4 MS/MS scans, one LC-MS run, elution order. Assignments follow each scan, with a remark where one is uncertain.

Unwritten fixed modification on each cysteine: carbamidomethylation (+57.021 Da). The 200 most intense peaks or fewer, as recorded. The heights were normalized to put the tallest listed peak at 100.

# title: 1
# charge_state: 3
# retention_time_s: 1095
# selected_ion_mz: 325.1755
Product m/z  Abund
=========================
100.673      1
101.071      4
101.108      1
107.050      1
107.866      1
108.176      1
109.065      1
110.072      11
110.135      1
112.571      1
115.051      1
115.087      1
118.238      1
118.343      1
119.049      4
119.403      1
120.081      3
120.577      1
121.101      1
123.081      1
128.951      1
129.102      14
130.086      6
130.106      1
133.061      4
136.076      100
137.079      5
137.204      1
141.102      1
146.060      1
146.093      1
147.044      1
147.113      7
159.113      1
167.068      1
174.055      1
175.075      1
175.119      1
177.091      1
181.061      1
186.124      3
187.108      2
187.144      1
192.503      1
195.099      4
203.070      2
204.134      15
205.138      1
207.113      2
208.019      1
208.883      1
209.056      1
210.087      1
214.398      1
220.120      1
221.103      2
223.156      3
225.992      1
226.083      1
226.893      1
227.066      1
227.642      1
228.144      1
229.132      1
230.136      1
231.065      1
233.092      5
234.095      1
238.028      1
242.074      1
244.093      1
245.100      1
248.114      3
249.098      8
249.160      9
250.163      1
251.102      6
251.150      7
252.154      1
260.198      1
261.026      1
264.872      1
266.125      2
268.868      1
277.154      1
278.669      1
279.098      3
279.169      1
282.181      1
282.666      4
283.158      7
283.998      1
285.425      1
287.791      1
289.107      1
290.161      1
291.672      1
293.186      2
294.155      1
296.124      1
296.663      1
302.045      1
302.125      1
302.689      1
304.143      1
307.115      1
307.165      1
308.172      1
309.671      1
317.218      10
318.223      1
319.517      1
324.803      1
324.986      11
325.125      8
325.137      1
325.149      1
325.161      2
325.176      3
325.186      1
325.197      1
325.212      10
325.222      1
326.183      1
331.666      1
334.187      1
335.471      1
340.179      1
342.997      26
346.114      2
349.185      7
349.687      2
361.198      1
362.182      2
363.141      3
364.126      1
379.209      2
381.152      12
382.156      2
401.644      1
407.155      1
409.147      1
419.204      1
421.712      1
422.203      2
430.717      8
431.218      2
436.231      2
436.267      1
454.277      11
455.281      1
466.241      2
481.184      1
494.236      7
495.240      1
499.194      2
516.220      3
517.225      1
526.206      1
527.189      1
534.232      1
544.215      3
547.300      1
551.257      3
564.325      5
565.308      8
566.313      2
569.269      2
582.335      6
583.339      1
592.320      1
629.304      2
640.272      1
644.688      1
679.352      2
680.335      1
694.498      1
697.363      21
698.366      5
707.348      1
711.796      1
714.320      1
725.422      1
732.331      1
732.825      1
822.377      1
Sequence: LYDQHLGK
Confidence: 99%
Theoretical neutral mass: 972.5029 Da
Order taken from the database: none
Peak labels: 147.113 -> y1; 204.134 -> y2; 317.218 -> y3; 159.113 -> y3^2; 454.277 -> y4; 227.642 -> y4^2; 582.335 -> y5; 291.672 -> y5^2; 697.363 -> y6; 349.185 -> y6^2; 430.717 -> y7^2; 277.154 -> b2; 129.102 -> y1-H2O; 130.086 -> y1-NH3; 186.124 -> y2-H2O; 187.108 -> y2-NH3; 436.267 -> y4-H2O; 565.308 -> y5-NH3; 283.158 -> y5-NH3^2; 679.352 -> y6-H2O; 680.335 -> y6-NH3; 340.179 -> y6-H2O^2; 421.712 -> y7-H2O^2; 422.203 -> y7-NH3^2; 640.272 -> b5-NH3; 249.160 -> a2; 325.176 -> p^3; 223.156 -> internal HL-CO; 244.093 -> internal DQ; 251.102 -> internal YD-CO; 251.150 -> internal HL; 266.125 -> internal QH; 279.098 -> internal YD; 308.172 -> internal HLG; 379.209 -> internal QHL; 381.152 -> internal DQH; 407.155 -> internal YDQ; 436.231 -> internal QHLG; 494.236 -> internal DQHL; 544.215 -> internal YDQH; 101.071 -> immonium Q; 101.108 -> immonium K; 110.072 -> immonium H; 136.076 -> immonium Y; 130.106 -> y1-H2O isotope; 137.079 -> immonium Y isotope; 205.138 -> y2 isotope; 228.144 -> y4^2 isotope; 250.163 -> a2 isotope; 252.154 -> internal HL isotope; 318.223 -> y3 isotope; 349.687 -> y6^2 isotope; 382.156 -> internal DQH isotope; 431.218 -> y7^2 isotope; 455.281 -> y4 isotope; 495.240 -> internal DQHL isotope; 566.313 -> y5-NH3 isotope; 583.339 -> y5 isotope; 698.366 -> y6 isotope

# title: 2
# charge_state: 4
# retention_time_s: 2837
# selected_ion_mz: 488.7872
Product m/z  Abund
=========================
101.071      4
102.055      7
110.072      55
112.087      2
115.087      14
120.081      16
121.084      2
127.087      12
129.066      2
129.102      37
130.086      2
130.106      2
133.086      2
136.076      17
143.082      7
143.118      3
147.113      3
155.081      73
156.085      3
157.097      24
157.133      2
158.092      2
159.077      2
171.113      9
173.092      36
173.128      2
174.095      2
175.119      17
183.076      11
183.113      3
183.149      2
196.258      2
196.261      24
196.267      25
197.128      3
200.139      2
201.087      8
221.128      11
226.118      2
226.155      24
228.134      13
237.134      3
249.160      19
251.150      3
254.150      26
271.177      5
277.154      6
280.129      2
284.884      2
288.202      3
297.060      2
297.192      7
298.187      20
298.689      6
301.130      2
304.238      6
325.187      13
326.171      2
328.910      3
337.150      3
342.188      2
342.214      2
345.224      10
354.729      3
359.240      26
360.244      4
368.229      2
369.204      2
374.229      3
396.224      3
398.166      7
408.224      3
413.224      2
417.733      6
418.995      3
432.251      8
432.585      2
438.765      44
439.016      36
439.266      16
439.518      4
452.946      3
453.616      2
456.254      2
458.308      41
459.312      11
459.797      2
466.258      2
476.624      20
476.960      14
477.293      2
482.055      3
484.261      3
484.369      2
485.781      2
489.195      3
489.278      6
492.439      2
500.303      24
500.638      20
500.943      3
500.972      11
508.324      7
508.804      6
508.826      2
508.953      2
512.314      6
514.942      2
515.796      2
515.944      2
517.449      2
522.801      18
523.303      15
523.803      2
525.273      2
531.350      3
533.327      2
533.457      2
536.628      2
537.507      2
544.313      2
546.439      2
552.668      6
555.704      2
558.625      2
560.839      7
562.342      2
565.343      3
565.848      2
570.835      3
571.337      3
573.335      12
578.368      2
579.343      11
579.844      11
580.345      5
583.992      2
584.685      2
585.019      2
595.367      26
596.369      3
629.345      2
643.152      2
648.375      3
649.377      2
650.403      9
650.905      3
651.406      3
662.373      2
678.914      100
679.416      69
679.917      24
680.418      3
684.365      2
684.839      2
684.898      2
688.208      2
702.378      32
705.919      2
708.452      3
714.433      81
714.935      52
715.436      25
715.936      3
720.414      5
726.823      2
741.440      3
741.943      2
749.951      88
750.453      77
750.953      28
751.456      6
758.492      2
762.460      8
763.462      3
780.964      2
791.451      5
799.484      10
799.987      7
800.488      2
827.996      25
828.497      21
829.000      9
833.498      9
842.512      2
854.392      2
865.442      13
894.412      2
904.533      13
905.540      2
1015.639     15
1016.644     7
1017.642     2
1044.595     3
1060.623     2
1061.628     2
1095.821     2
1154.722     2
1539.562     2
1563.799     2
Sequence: EAPGVAAGGARPPLLHVAIR
Confidence: 99%
Theoretical neutral mass: 1951.1116 Da
Protein's organism: Homo sapiens
Order taken from the database: E1-A2, G9-R11, P13-L14
Peak labels: 175.119 -> y1; 288.202 -> y2; 359.240 -> y3; 458.308 -> y4; 595.367 -> y5; 298.187 -> y5^2; 708.452 -> y6; 354.729 -> y6^2; 459.797 -> y8^2; 1015.639 -> y9; 508.324 -> y9^2; 650.403 -> y12^2; 678.914 -> y13^2; 452.946 -> y13^3; 714.433 -> y14^2; 476.624 -> y14^3; 749.951 -> y15^2; 500.303 -> y15^3; 799.484 -> y16^2; 533.327 -> y16^3; 827.996 -> y17^2; 584.685 -> y18^3; 438.765 -> y18^4; 201.087 -> b2; 158.092 -> y1-NH3; 271.177 -> y2-NH3; 342.214 -> y3-NH3; 1154.722 -> y10-NH3; 705.919 -> y14-NH3^2; 741.440 -> y15-NH3^2; 183.076 -> b2-H2O; 280.129 -> b3-H2O; 337.150 -> b4-H2O; 102.055 -> a1; 173.092 -> a2; 101.071 -> internal AG-CO; 115.087 -> internal AA-CO; 127.087 -> internal PG-CO; 129.066 -> internal AG; 129.102 -> internal GV-CO; 143.082 -> internal AA; 143.118 -> internal VA-CO; 155.081 -> internal PG; 157.097 -> internal GV; 171.113 -> internal VA; 226.118 -> internal APG; 228.134 -> internal GVA; 237.134 -> internal HV; 251.150 -> internal LH; 254.150 -> internal PGV; 325.187 -> internal APGV; 342.188 -> internal GGAR; 396.224 -> internal PGVAA; 110.072 -> immonium H; 112.087 -> immonium R-NH3; 130.106 -> internal GV-CO isotope; 156.085 -> internal PG isotope; 174.095 -> a2 isotope; 298.689 -> y5^2 isotope; 360.244 -> y3 isotope; 439.016 -> y18^4 isotope; 439.266 -> y18^4 2nd isotope; 439.518 -> y18^4 3rd isotope; 459.312 -> y4 isotope; 476.960 -> y14^3 isotope; 477.293 -> y14^3 2nd isotope; 500.638 -> y15^3 isotope; 500.972 -> y15^3 2nd isotope; 508.826 -> y9^2 isotope; 585.019 -> y18^3 isotope; 596.369 -> y5 isotope; 650.905 -> y12^2 isotope; 651.406 -> y12^2 2nd isotope; 679.416 -> y13^2 isotope; 679.917 -> y13^2 2nd isotope; 680.418 -> y13^2 3rd isotope; 714.935 -> y14^2 isotope; 715.436 -> y14^2 2nd isotope; 715.936 -> y14^2 3rd isotope; 741.943 -> y15-NH3^2 isotope; 750.453 -> y15^2 isotope; 750.953 -> y15^2 2nd isotope; 751.456 -> y15^2 3rd isotope; 799.987 -> y16^2 isotope; 800.488 -> y16^2 2nd isotope; 828.497 -> y17^2 isotope; 829.000 -> y17^2 2nd isotope; 1016.644 -> y9 isotope; 1017.642 -> y9 2nd isotope

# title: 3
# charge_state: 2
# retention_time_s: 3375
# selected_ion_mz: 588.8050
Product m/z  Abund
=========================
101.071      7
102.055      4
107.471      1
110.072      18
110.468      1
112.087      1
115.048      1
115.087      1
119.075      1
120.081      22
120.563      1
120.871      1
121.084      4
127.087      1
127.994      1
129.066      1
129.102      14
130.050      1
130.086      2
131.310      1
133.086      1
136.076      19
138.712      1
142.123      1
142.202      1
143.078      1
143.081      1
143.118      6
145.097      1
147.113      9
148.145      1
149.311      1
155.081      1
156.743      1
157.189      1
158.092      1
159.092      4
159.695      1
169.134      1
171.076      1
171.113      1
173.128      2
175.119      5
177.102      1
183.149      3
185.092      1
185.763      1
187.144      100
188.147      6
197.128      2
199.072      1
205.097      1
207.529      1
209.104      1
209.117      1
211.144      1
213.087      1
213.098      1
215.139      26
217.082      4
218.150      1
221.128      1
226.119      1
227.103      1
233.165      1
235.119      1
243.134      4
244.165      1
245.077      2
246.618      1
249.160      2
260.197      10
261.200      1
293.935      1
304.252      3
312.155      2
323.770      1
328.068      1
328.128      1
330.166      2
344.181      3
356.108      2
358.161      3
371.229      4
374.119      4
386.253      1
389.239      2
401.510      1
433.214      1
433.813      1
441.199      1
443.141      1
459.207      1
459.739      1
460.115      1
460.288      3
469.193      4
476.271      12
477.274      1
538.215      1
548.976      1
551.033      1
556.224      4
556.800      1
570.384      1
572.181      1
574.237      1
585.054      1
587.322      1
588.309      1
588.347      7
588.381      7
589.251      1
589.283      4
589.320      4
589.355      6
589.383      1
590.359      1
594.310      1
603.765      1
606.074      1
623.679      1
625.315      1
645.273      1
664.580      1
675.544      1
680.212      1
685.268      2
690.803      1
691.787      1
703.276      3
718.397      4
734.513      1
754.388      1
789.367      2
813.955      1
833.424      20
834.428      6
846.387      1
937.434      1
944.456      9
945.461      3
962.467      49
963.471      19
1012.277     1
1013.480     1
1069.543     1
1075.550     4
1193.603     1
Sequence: TLEDQ[+0.9840]LSEIK
Confidence: 50%
Other candidates: TLEDQ[+0.9840]LSELK 50%
Mass alone cannot separate the I and L versions.
Peak labels (best match): 147.113 -> y1; 260.197 -> y2; 389.239 -> y3; 476.271 -> y4; 718.397 -> y6; 833.424 -> y7; 962.467 -> y8; 1075.550 -> y9; 215.139 -> b2; 344.181 -> b3; 459.207 -> b4; 129.102 -> y1-H2O; 130.086 -> y1-NH3; 371.229 -> y3-H2O; 944.456 -> y8-H2O; 197.128 -> b2-H2O; 441.199 -> b4-H2O; 187.144 -> a2; 199.072 -> internal SE-H2O; 217.082 -> internal SE; 243.134 -> internal LE; 245.077 -> internal ED; 312.155 -> internal Q[+0.9840]LS-H2O; 330.166 -> internal Q[+0.9840]LS; 356.108 -> internal EDQ[+0.9840]-H2O; 358.161 -> internal LED; 374.119 -> internal EDQ[+0.9840]; 102.055 -> immonium E; 188.147 -> a2 isotope; 261.200 -> y2 isotope; 477.274 -> y4 isotope; 834.428 -> y7 isotope; 945.461 -> y8-H2O isotope; 963.471 -> y8 isotope

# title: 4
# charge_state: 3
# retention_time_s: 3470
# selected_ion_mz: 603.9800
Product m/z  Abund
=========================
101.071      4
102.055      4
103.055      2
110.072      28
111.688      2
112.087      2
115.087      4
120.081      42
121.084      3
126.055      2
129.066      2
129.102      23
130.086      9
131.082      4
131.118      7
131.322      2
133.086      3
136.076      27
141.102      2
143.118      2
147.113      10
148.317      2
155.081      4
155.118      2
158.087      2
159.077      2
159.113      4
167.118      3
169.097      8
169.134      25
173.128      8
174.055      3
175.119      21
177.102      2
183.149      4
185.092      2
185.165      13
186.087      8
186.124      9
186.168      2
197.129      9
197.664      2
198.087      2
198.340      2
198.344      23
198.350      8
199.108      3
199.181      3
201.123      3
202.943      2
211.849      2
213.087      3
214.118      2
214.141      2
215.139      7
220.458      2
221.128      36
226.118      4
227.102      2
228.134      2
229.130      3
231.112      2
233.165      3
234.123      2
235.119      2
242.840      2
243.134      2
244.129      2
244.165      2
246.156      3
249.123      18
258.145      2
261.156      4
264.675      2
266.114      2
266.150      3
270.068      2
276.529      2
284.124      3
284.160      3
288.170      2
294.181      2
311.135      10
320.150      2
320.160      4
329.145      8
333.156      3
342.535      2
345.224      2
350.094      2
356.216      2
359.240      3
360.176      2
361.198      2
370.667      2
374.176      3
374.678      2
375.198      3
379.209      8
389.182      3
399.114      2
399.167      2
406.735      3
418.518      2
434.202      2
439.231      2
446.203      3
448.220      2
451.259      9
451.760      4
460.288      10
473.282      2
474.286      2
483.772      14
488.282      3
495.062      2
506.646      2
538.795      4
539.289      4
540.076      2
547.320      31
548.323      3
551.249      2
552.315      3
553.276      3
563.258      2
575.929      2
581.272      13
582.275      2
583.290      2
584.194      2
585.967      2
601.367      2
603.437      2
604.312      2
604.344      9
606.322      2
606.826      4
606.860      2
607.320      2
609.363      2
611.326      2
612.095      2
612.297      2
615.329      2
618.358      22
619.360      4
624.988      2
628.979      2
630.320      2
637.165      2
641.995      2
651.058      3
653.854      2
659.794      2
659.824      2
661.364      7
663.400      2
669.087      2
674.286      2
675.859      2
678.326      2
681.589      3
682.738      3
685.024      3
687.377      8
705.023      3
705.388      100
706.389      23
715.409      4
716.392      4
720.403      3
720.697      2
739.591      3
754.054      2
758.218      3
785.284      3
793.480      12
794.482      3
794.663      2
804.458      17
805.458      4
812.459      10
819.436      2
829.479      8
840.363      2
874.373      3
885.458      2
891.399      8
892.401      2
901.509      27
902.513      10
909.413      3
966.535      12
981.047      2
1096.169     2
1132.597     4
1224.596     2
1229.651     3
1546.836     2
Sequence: TFANFPSGSPVSASTLAR
Confidence: 99%
Theoretical neutral mass: 1808.9057 Da
Protein's organism: Homo sapiens
Order taken from the database: T1-F2, S7-S9
Peak labels: 175.119 -> y1; 246.156 -> y2; 359.240 -> y3; 460.288 -> y4; 547.320 -> y5; 618.358 -> y6; 705.388 -> y7; 804.458 -> y8; 901.509 -> y9; 451.259 -> y9^2; 1132.597 -> y12; 1229.651 -> y13; 615.329 -> y13^2; 249.123 -> b2; 320.160 -> b3; 434.202 -> b4; 581.272 -> b5; 678.326 -> b6; 909.413 -> b9; 229.130 -> y2-NH3; 687.377 -> y7-H2O; 606.322 -> y13-H2O^2; 231.112 -> b2-H2O; 563.258 -> b5-H2O; 891.399 -> b9-H2O; 221.128 -> a2; 553.276 -> a5; 131.082 -> internal SA-CO; 159.077 -> internal SA; 169.134 -> internal PV-CO; 185.092 -> internal PS; 186.087 -> internal AN; 197.129 -> internal PV; 215.139 -> internal TL; 258.145 -> internal VSA; 266.150 -> internal SPV-H2O; 284.160 -> internal SPV; 329.145 -> internal PSGS; 333.156 -> internal FAN; 389.182 -> internal FPSG; 446.203 -> internal NFPS; 112.087 -> immonium R-NH3; 120.081 -> immonium F; 121.084 -> immonium F isotope; 451.760 -> y9^2 isotope; 548.323 -> y5 isotope; 582.275 -> b5 isotope; 606.826 -> y13-H2O^2 isotope; 619.360 -> y6 isotope; 706.389 -> y7 isotope; 805.458 -> y8 isotope; 892.401 -> b9-H2O isotope; 902.513 -> y9 isotope

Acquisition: The sample material stems from Homo sapiens. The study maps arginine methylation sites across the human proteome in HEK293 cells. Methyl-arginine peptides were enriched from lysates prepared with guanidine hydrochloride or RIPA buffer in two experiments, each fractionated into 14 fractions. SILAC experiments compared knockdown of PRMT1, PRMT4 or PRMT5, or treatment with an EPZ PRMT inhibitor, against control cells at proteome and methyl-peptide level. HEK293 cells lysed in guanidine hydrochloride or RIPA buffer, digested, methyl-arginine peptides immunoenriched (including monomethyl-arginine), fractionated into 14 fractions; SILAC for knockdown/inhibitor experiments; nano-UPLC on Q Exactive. Recorded for this sample: strain: HEK293; material: cells; fraction: 05. The digesting enzyme was trypsin. The fragmentation method was HCD.